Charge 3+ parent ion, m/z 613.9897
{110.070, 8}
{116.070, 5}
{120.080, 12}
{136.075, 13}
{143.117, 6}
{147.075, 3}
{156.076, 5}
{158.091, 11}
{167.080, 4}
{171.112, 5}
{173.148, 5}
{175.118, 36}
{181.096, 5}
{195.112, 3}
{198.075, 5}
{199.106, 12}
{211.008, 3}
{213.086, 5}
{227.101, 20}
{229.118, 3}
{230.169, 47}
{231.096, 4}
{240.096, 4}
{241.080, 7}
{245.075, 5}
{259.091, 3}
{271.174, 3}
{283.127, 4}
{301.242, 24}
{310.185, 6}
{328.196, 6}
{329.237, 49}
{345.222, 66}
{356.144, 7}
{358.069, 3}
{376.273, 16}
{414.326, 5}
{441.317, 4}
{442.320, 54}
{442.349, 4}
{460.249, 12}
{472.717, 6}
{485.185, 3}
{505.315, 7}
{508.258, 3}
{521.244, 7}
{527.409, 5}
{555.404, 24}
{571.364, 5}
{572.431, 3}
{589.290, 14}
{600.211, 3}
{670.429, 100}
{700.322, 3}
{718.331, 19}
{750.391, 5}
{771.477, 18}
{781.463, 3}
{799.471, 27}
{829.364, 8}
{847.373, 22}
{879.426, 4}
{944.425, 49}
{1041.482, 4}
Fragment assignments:
- int GL-CO, 143.117
- y1-NH3, 158.091
- int GL, 171.112
- y1, 175.118
- int PP, 195.112
- int EP-CO, 199.106
- int EP, 227.101
- int LD, 229.118
- intact tag, 230.169
- int EE-CO, 231.096
- int EE-H2O, 241.080
- int DE, 245.075
- int EE, 259.091
- y2-NH3, 271.174
- a1, 301.242
- y3-NH3, 328.196
- b1, 329.237
- y3, 345.222
- int PEE, 356.144
- a2, 414.326
- b2, 442.320
- y4, 460.249
- y8^2, 472.717
- int PEEE, 485.185
- y9^2, 521.244
- a3, 527.409
- b3, 555.404
- y5, 589.290
- int PEEED, 600.211
- b4, 670.429
- y6-H2O, 700.322
- y6, 718.331
- a5, 771.477
- b5-H2O, 781.463
- b5, 799.471
- y7-H2O, 829.364
- y7, 847.373
- y8, 944.425
- y9, 1041.482
Shortlist: {"(+229.16)-VLLDEPPEEEDGLR": 0.99}
PTMs: a TMT 6/10/11-plex tag on the N-terminus; Elemental formula: C77[13C]4H131N18[15N]O29; Calculated mass: 1838.9465 Da; Mass error: +0.4 ppm; Intensity explained: 84%; Backbone bonds with an ion: 12 of 13; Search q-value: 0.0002; Measured neutral mass: 1838.947 Da

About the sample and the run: Species sampled: Homo sapiens. Recorded for this sample: strain: KKU-055; material: biliary tract cancer cells; extract: whole proteome. Proteins were subjected to digestion with trypsin. Analysis was carried out on Q Exactive.